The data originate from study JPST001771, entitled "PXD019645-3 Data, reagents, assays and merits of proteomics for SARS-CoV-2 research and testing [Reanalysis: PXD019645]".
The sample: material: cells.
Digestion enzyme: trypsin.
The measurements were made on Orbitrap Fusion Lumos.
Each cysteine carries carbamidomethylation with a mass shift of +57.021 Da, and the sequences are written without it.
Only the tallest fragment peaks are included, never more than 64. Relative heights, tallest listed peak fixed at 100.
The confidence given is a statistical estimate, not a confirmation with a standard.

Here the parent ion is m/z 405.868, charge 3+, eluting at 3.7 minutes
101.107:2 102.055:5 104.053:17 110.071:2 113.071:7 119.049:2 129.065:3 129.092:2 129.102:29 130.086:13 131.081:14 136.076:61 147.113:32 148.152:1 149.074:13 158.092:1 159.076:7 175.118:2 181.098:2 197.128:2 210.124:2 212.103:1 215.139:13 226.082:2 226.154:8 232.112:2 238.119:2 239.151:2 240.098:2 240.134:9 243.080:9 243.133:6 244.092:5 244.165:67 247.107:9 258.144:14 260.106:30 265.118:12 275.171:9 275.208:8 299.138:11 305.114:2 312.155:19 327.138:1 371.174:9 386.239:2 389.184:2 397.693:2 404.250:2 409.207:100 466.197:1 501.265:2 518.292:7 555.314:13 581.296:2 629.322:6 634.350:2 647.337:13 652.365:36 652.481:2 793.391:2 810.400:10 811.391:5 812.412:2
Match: LEYYENEKK, 99%
Modifications: none; Formula: C55H82N12O19; Intensity explained: 31%; Bond coverage: 7 of 8
Matched peaks: 101.107 Imm-K | 102.055 Imm-E | 129.102 y_1-H2O | 130.086 y_1-NH3 | 136.076 Imm-Y | 147.113 y_1 | 215.139 a_2 | 243.133 b_2 | 275.208 y_2 | 386.239 y_3-H2O | 404.250 y_3 | 501.265 y_4-NH3 | 518.292 y_4 | 629.322 y_5-H2O | 647.337 y_5 | 810.400 y_6